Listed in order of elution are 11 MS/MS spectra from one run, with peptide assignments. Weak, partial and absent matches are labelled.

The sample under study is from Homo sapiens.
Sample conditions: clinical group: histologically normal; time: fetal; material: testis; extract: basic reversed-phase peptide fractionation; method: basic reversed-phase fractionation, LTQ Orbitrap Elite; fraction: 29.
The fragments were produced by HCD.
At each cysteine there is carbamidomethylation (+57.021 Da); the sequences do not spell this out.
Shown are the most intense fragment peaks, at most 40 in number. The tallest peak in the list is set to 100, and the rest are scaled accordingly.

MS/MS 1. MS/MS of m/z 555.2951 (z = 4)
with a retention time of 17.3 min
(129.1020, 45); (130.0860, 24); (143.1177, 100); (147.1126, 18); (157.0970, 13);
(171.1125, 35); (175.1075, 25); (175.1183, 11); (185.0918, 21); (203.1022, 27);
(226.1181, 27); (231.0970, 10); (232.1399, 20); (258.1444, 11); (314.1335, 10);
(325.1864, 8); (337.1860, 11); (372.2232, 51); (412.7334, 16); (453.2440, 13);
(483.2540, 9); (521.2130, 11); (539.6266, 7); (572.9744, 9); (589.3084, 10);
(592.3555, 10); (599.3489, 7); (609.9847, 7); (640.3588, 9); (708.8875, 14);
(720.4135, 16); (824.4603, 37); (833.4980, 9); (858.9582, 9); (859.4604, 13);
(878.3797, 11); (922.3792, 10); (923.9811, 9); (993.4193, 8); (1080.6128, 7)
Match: AVTTETAQHAQGAKPQVQPQK 0.90
Ion assignments:
- y1-H2O, 129.1020
- y1-NH3, 130.0860
- a2, 143.1177
- y1, 147.1126
- b2, 171.1125
- int. TT-CO, 175.1075
- int. TT-H2O, 185.0918
- int. TT, 203.1022
- int. PQ, 226.1181
- int. TE, 231.0970
- y2-NH3, 258.1444
- int. PQV, 325.1864
- y3, 372.2232
- y7²⁺, 412.7334
- int. PQVQ, 453.2440
- y4-NH3, 483.2540
- y16³⁺, 572.9744
- y5, 599.3489
- y12²⁺, 640.3588
- y13²⁺, 708.8875
- y7, 824.4603
- y16²⁺, 858.9582
- y16²⁺+i, 859.4604
- y10, 1080.6128

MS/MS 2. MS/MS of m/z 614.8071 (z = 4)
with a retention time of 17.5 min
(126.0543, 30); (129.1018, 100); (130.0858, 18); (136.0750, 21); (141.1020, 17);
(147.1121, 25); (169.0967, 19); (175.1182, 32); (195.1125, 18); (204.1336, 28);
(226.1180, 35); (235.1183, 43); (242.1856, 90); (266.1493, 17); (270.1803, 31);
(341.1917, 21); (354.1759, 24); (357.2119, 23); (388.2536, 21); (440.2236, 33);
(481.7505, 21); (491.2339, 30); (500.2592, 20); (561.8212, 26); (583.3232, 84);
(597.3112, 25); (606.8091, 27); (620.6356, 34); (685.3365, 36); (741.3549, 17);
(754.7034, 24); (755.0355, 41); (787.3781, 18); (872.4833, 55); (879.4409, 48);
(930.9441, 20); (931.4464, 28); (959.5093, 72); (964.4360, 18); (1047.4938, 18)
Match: PPPAPHPQQHPQQHPQNQAHGK 0.90
Ion assignments:
- y1-H2O, 129.1018
- y1-NH3, 130.0858
- y1, 147.1121
- b2, 195.1125
- y2, 204.1336
- int. PPA, 266.1493
- y3, 341.1917
- int. PQQ, 354.1759
- y8²⁺, 440.2236
- int. HPQQ, 491.2339
- int. PPAPH, 500.2592
- b6, 597.3112
- y16³⁺, 620.6356
- y12²⁺, 685.3365
- y20³⁺, 754.7034
- y20³⁺+i, 755.0355
- y8, 879.4409

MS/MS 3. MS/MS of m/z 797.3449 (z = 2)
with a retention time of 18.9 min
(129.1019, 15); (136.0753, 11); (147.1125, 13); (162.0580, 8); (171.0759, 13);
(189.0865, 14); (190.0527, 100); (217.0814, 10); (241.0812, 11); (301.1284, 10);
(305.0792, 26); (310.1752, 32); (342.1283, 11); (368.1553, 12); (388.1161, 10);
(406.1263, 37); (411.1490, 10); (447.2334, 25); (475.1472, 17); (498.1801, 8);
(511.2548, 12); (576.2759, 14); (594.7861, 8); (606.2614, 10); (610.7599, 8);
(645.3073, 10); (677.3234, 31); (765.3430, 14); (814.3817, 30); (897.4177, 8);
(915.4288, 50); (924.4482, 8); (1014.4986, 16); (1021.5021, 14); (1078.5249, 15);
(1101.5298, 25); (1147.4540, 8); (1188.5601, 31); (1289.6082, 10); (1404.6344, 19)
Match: (+42.01)-M(+15.99)DTSSVTHTEHYK 0.99
Ion assignments:
- y1-H2O, 129.1019
- imm Y, 136.0753
- y1, 147.1125
- a1, 162.0580
- int. TS-H2O, 171.0759
- int. TS, 189.0865
- b1, 190.0527
- int. DT, 217.0814
- b2-CH4SO, 241.0812
- int. HY, 301.1284
- b2, 305.0792
- y2, 310.1752
- b3-CH4SO, 342.1283
- int. HTE, 368.1553
- b3-H2O, 388.1161
- b3, 406.1263
- y3, 447.2334
- b4-H2O, 475.1472
- y4, 576.2759
- y10²⁺, 594.7861
- y11²⁺, 645.3073
- y5, 677.3234
- parent-CH4SO²⁺, 765.3430
- y6, 814.3817
- y7-H2O, 897.4177
- y7, 915.4288
- y8, 1014.4986
- y9, 1101.5298
- b10, 1147.4540
- y10, 1188.5601
- y11, 1289.6082
- y12, 1404.6344

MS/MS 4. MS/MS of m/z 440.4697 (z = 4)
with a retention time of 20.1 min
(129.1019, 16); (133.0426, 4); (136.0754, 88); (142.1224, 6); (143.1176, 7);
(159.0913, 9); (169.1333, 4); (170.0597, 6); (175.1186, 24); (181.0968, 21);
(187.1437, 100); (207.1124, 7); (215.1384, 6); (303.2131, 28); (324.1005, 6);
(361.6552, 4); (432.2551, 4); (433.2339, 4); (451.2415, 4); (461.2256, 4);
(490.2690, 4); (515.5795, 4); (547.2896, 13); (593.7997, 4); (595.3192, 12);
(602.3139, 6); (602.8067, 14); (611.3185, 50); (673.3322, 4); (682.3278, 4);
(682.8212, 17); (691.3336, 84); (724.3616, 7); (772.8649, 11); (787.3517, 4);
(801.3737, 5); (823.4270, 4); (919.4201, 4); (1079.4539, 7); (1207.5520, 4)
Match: TIYCQNRVEYEKR 0.99
Ion assignments:
- imm C(cam), 133.0426
- imm Y, 136.0754
- y1, 175.1186
- a2, 187.1437
- b2, 215.1384
- y2, 303.2131
- int. YC, 324.1005
- y3, 432.2551
- y10³⁺, 461.2256
- y7²⁺, 490.2690
- y11³⁺, 515.5795
- y8²⁺, 547.2896
- y4, 595.3192
- y9-H2O²⁺, 602.3139
- y9-NH3²⁺, 602.8067
- y9²⁺, 611.3185
- y10-H2O²⁺, 682.3278
- y10-NH3²⁺, 682.8212
- y10²⁺, 691.3336
- y5, 724.3616
- y11²⁺, 772.8649
- y6, 823.4270

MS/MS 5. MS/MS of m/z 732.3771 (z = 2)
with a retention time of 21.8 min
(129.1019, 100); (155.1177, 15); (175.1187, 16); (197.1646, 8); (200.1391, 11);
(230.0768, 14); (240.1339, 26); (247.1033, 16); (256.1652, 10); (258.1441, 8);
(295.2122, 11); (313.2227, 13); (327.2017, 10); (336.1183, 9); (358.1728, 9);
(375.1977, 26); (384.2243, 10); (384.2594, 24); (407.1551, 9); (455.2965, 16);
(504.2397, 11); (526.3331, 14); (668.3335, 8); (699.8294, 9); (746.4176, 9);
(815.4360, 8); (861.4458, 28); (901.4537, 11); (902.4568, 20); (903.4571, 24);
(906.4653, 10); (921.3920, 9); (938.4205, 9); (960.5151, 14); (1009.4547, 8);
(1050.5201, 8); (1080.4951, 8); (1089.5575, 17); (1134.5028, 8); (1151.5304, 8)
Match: KALAAAGYDVEKNN 0.99
Ion assignments:
- b2, 200.1391
- y2-NH3, 230.0768
- int. EK-H2O, 240.1339
- y2, 247.1033
- int. ALA, 256.1652
- int. EK, 258.1441
- b3-H2O, 295.2122
- b3, 313.2227
- int. ALAA, 327.2017
- int. GYD, 336.1183
- y3-NH3, 358.1728
- y3, 375.1977
- b4, 384.2594
- int. AGYD, 407.1551
- b5, 455.2965
- y4, 504.2397
- b6, 526.3331
- y13²⁺, 668.3335
- b8, 746.4176
- b9, 861.4458
- y8-NH3, 921.3920
- y8, 938.4205
- b10, 960.5151
- y9, 1009.4547
- y10, 1080.4951
- b11, 1089.5575
- y11-NH3, 1134.5028
- y11, 1151.5304

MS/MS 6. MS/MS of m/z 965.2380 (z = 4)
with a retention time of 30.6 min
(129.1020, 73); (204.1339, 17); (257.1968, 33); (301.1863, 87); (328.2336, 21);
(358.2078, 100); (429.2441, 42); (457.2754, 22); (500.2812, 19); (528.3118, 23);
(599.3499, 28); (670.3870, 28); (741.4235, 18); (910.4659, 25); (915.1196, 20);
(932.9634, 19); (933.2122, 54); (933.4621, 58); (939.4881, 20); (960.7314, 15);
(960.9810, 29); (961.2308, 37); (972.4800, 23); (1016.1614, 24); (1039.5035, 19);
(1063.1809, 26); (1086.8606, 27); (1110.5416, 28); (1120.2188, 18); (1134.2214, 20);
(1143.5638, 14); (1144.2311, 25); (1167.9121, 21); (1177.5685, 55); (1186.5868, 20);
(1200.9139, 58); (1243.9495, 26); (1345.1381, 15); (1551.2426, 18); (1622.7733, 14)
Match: KKAEAAAAAMATPARPGEAEDAAERPLQDEPAAAAAGPGK with an M+1 precursor 0.90
Ion assignments:
- b2²⁺, 129.1020
- y2, 204.1339
- b2, 257.1968
- y3, 301.1863
- b3, 328.2336
- y4, 358.2078
- y5, 429.2441
- b4, 457.2754
- y6, 500.2812
- b5, 528.3118
- b6, 599.3499
- b7, 670.3870
- b8, 741.4235
- y19²⁺, 910.4659
- y39⁴⁺, 932.9634
- y39⁴⁺+i, 933.2122
- y39⁴⁺+2i, 933.4621
- y11, 939.4881
- parent-NH3⁴⁺, 960.7314
- parent-NH3⁴⁺+i, 960.9810
- parent-NH3⁴⁺+2i, 961.2308
- y32³⁺, 1039.5035
- y33³⁺, 1063.1809
- y34³⁺, 1086.8606
- y35³⁺, 1110.5416
- y36³⁺, 1134.2214
- b35³⁺, 1143.5638
- y38³⁺, 1200.9139

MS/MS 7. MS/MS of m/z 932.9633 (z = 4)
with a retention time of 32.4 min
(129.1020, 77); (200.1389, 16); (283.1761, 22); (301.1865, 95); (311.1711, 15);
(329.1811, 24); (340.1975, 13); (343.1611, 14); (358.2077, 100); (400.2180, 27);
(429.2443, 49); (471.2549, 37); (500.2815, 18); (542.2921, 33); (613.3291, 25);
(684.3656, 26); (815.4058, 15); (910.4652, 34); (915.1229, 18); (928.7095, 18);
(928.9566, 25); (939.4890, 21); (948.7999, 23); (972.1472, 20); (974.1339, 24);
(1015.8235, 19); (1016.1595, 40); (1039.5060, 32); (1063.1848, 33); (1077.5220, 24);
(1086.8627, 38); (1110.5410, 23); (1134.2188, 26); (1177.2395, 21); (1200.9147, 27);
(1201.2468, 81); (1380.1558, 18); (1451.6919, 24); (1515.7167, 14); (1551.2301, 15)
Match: KAEAAAAAMATPARPGEAEDAAERPLQDEPAAAAAGPGK 0.90
Ion assignments:
- y1-H2O, 129.1020
- b2, 200.1389
- y3-H2O, 283.1761
- y3, 301.1865
- b3-H2O, 311.1711
- b3, 329.1811
- y4-H2O, 340.1975
- int. AEAA, 343.1611
- y4, 358.2077
- b4, 400.2180
- y5, 429.2443
- b5, 471.2549
- y6, 500.2815
- b6, 542.2921
- b7, 613.3291
- b8, 684.3656
- b9, 815.4058
- y19²⁺, 910.4652
- parent-NH3⁴⁺, 928.7095
- parent-NH3⁴⁺+i, 928.9566
- y11, 939.4890
- y30³⁺, 972.1472
- y31³⁺, 1015.8235
- y31³⁺+i, 1016.1595
- y32³⁺, 1039.5060
- y33³⁺, 1063.1848
- y34³⁺, 1086.8627
- y35³⁺, 1110.5410
- y36³⁺, 1134.2188
- y37³⁺, 1177.2395
- y38³⁺, 1200.9147
- y38³⁺+i, 1201.2468
- b29-NH3²⁺, 1451.6919

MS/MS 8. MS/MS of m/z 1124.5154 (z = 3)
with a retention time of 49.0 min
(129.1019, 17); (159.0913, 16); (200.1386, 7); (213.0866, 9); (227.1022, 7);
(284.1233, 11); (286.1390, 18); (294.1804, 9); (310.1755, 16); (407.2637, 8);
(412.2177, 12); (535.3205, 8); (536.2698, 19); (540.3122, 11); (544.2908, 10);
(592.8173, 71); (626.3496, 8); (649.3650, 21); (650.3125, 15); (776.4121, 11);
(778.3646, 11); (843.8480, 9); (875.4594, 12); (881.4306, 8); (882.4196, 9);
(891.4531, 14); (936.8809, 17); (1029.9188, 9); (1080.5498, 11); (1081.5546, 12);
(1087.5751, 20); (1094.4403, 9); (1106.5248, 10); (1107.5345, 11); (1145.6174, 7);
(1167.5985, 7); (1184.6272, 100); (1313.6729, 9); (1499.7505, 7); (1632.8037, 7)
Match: PDAKKPEDWDEEMDGEWEPPVIQNPEYK 0.99
Ion assignments:
- y1-H2O, 129.1019
- imm W, 159.0913
- int. AK, 200.1386
- b2, 213.0866
- int. PE, 227.1022
- b3, 284.1233
- int. PPV, 294.1804
- y2, 310.1755
- int. PPVI, 407.2637
- b4, 412.2177
- int. PPVIQ, 535.3205
- y4, 536.2698
- b5, 540.3122
- y9²⁺, 544.2908
- y10²⁺, 592.8173
- int. PPVIQN, 649.3650
- y5, 650.3125
- y6, 778.3646
- b14²⁺, 843.8480
- b8, 881.4306
- y7, 891.4531
- b16²⁺, 936.8809
- b17²⁺, 1029.9188
- y9, 1087.5751
- b18²⁺, 1094.4403
- y10-NH3, 1167.5985
- y10, 1184.6272
- y11, 1313.6729
- y12, 1499.7505

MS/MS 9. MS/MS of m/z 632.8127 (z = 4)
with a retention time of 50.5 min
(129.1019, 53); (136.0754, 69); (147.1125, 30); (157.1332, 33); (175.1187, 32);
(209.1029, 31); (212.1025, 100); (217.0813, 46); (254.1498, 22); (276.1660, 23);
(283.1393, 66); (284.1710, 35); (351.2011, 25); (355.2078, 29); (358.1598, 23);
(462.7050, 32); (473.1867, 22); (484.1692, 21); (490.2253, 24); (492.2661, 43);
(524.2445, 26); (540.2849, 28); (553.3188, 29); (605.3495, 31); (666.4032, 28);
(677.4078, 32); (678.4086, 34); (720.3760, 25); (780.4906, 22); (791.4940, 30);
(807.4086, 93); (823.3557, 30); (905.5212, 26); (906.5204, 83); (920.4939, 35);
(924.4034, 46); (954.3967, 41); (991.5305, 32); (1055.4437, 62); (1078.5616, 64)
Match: TN(+0.98)AVAHVDDMPNALSALSDLHAHK 0.99
Ion assignments:
- y1-H2O, 129.1019
- y1, 147.1125
- b2, 217.0813
- int. PNA, 283.1393
- y2, 284.1710
- y3, 355.2078
- b9²⁺, 462.7050
- y4, 492.2661
- y5, 605.3495
- y6, 720.3760
- y7, 807.4086
- y8, 920.4939
- b9, 924.4034
- y9, 991.5305
- b10, 1055.4437
- y10, 1078.5616

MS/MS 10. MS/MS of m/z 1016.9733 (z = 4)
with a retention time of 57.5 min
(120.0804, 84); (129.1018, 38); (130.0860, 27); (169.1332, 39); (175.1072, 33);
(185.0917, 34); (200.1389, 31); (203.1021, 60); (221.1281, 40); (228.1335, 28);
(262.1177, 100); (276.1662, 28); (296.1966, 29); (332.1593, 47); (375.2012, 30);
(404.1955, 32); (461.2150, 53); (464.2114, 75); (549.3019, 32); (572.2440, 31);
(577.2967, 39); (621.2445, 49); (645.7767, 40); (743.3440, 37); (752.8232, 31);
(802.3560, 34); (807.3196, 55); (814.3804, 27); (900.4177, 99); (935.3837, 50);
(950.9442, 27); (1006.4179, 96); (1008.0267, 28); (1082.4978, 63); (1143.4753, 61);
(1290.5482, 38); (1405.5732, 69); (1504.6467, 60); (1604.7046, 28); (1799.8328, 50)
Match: TTFNIQDGPDFQDRVVNSETPVVVDFHAQWCGPCK with an M+1 precursor 0.70; TTFNIQDGPDFQDRVVN(+0.98)SETPVVVDFHAQWCGPCK 0.10; TTFNIQDGPDFQ(+0.98)DRVVNSETPVVVDFHAQWCGPCK 0.05; TTFNIQ(+0.98)DGPDFQDRVVNSETPVVVDFHAQWCGPCK 0.05
Ion assignments (best match):
- imm F, 120.0804
- y1-H2O, 129.1018
- y1-NH3, 130.0860
- a2, 175.1072
- b2-H2O, 185.0917
- int. NI-CO, 200.1389
- b2, 203.1021
- int. NI, 228.1335
- int. FN, 262.1177
- int. PVV, 296.1966
- b3-H2O, 332.1593
- int. FNI, 375.2012
- y3, 404.1955
- y4, 461.2150
- b4, 464.2114
- a5, 549.3019
- y9²⁺, 572.2440
- b5, 577.2967
- y5, 621.2445
- y10²⁺, 645.7767
- y12²⁺, 752.8232
- y13²⁺, 802.3560
- y6, 807.3196
- y15²⁺, 900.4177
- y7, 935.3837
- y16²⁺, 950.9442
- y8, 1006.4179
- b19²⁺, 1082.4978
- y9, 1143.4753
- y10, 1290.5482
- y11, 1405.5732
- y12, 1504.6467
- y15, 1799.8328

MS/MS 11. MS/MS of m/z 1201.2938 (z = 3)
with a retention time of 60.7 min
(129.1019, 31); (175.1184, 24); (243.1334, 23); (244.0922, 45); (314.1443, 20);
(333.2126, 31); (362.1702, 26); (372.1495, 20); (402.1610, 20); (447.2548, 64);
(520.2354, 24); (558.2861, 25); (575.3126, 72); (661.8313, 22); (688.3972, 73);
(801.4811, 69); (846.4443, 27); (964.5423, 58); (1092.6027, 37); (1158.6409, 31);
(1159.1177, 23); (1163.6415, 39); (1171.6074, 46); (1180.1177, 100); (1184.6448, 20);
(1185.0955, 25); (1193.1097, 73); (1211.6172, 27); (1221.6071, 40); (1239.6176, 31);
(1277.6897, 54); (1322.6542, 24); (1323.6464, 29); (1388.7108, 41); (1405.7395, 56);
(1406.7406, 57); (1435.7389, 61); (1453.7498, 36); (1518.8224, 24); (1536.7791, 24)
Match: EPLEGSEDRIITITGTQDQIQNAQYLLQNSVK 0.90
Ion assignments:
- y1-H2O, 129.1019
- int. LE, 243.1334
- int. QD, 244.0922
- int. QNA, 314.1443
- y3, 333.2126
- int. QDQ, 372.1495
- int. GTQD, 402.1610
- y4, 447.2548
- y5-NH3, 558.2861
- y5, 575.3126
- b12-H2O²⁺, 661.8313
- y6, 688.3972
- y7, 801.4811
- y8, 964.5423
- y9, 1092.6027
- y10, 1163.6415
- a11, 1211.6172
- b11-H2O, 1221.6071
- b11, 1239.6176
- y11, 1277.6897
- b12-H2O, 1322.6542
- b12-NH3, 1323.6464
- y12-NH3, 1388.7108
- y12, 1405.7395
- y12+i, 1406.7406
- b13-H2O, 1435.7389
- b13, 1453.7498
- y13, 1518.8224
- b14-H2O, 1536.7791